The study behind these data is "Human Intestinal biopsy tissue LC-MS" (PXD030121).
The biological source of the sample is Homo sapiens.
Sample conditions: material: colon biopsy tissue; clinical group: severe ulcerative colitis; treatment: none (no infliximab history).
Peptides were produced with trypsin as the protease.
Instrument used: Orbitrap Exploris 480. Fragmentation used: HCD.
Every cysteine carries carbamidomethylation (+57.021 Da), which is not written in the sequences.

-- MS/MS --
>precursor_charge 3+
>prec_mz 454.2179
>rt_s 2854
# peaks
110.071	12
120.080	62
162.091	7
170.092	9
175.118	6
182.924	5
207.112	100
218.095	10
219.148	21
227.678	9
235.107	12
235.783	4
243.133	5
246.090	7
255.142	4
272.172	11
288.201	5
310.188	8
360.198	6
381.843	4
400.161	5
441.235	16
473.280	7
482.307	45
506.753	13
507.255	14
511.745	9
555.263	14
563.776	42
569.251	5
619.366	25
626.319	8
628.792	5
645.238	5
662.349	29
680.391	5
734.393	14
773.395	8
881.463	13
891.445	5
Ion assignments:
- a2, 207.112
- imm(F), 120.080
- y4, 482.307
- y9^2, 563.776
- y5, 619.366
- y7^2, 441.235
- y8^2+i, 507.255
- y6, 734.393
- y9-NH3^2, 555.263
- y8^2, 506.753
- y7, 881.463
- imm(H), 110.071
- b2, 235.107
- y2, 272.172
- NM-CO internal, 218.095
- y5^2, 310.188
- NM internal, 246.090
- y1, 175.118
- y10-NH3^2, 628.792
- FDH internal, 400.161
- y2-NH3, 255.142
Assignment: SFNMFDHPIPR - 0.99
Precursor error: -5.5 ppm
Backbone bonds with an ion: 8 of 10
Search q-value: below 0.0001
Organism: Homo sapiens